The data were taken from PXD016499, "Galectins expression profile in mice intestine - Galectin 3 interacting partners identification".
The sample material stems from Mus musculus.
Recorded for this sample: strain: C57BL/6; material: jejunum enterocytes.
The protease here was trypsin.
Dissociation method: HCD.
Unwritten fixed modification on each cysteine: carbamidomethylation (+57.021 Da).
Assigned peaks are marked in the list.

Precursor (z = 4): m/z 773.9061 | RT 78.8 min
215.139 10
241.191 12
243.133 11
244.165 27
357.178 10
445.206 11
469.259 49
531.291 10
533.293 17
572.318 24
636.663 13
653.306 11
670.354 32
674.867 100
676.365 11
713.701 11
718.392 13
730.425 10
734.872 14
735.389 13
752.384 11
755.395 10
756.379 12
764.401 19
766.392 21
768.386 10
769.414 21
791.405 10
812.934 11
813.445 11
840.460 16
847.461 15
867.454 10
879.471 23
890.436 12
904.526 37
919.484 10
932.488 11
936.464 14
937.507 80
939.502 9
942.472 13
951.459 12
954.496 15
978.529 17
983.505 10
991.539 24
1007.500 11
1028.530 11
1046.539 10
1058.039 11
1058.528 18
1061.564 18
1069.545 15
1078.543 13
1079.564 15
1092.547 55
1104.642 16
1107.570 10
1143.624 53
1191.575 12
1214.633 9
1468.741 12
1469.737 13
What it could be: no confident match